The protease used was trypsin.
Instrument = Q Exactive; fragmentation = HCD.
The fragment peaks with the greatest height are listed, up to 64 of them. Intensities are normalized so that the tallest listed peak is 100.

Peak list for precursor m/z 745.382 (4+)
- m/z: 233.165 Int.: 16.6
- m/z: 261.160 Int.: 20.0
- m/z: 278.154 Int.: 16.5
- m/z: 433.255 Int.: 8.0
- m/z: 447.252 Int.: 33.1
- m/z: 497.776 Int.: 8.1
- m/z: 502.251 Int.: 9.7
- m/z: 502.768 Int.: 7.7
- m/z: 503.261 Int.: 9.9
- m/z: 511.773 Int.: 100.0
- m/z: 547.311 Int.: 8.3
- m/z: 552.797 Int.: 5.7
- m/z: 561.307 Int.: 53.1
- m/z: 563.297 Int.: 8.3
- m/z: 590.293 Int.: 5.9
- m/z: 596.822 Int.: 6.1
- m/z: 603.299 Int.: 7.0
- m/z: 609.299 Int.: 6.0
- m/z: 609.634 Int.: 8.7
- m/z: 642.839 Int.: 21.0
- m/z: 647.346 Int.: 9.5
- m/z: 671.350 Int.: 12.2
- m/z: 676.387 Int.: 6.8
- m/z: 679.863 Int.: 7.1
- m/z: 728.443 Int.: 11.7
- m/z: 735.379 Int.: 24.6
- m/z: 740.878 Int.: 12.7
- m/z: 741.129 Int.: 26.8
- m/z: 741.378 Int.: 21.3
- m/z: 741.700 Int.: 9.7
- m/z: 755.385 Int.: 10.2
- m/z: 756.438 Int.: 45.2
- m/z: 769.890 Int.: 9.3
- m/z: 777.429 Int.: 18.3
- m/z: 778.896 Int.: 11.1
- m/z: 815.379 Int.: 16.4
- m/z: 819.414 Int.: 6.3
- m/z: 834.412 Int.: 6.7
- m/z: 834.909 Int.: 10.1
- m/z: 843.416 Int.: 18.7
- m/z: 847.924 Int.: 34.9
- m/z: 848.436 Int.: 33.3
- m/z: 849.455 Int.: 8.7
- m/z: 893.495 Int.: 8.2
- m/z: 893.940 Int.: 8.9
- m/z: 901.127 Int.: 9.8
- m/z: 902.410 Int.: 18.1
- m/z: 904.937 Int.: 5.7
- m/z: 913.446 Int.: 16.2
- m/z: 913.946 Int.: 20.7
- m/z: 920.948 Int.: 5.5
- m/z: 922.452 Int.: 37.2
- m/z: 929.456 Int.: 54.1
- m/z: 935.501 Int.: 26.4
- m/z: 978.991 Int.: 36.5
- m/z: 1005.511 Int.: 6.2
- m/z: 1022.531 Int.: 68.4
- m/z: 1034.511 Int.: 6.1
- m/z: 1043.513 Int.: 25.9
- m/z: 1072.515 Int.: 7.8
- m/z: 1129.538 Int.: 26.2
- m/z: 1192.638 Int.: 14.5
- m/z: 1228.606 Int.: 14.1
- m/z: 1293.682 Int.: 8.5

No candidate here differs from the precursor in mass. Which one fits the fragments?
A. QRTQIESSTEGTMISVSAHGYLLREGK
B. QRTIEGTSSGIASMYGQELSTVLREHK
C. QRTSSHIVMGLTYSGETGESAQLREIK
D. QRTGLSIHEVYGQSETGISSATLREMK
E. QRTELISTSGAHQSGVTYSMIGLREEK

It's D: QRTGLSIHEVYGQSETGISSATLREMK.

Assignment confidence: 98%
Identified fragments: 278.154: y2; 447.252: b8(2+); 502.768: b9-H2O(2+); 503.261: b9-NH3(2+); 511.773: b9(2+); 552.797: b10-NH3(2+); 561.307: b10(2+); 563.297: y4; 596.822: y11(2+); 642.839: b11(2+); 647.346: y12(2+); 671.350: b12(2+); 676.387: y5; 728.443: a7; 735.379: b13(2+); 740.878: parent-H2O(4+); 741.129: parent-NH3(4+); 741.378: parent-NH3(4+) isotope; 741.700: y20(3+); 755.385: y14(2+); 756.438: b7; 769.890: b14-H2O(2+); 777.429: y6; 778.896: b14(2+); 819.414: y15(2+); 834.412: b15-H2O(2+); 834.909: b15-NH3(2+); 843.416: b15(2+); 847.924: y16(2+); 893.495: b8; 893.940: b16(2+); 901.127: b25(3+); 913.446: b17-H2O(2+); 913.946: b17-NH3(2+); 920.948: y17-NH3(2+); 922.452: b17(2+); 929.456: y17(2+); 935.501: y8; 978.991: b18(2+); 1005.511: b9-NH3; 1022.531: b9; 1034.511: y19-H2O(2+); 1043.513: y19(2+); 1192.638: y11; 1293.682: y12
Further peaks fit a co-eluting peptide: IFVGGLSPDTPEEK/2 at m/z 744.88, with 261.160: b2; 502.251: y4; 603.299: y5; 815.379: y7; 902.410: y8; 1072.515: y10; 1129.538: y11; 1228.606: y12